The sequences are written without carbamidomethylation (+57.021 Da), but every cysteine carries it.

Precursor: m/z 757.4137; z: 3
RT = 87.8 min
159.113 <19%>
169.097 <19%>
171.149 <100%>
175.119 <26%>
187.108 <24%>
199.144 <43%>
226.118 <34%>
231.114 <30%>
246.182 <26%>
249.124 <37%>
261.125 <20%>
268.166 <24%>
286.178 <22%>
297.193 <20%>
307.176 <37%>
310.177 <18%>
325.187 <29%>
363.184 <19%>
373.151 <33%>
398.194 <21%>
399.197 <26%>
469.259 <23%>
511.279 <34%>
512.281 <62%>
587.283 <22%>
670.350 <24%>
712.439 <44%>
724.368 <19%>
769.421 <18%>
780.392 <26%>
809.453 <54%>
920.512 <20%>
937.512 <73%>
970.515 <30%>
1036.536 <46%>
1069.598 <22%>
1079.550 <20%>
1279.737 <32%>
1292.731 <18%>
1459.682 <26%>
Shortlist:
  VVSVLTVLHQDWLNGK[Acetyl]EYK [unlikely]
Identified fragments: a2 171.149, y17++ 1036.536, b2 199.144, y6 780.392, y11 1459.682, b3-H2O 268.166, b3 286.178, y8 1079.550, y2 310.177

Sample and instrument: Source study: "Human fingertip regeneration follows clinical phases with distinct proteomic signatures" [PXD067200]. The sample analysed here came from Homo sapiens. Wound fluid proteins separated by gel; gel regions excised, reduced, alkylated, in-gel trypsin digested; retention time peptide standards spiked; nano-LC with trap column, 90 min gradient; Q Exactive HF data-dependent acquisition, label-free. The sample: material: wound fluid; clinical group: fingertip amputation wound; treatment: silicone finger cap. Cleavage enzyme: trypsin. Measured on Q Exactive HF.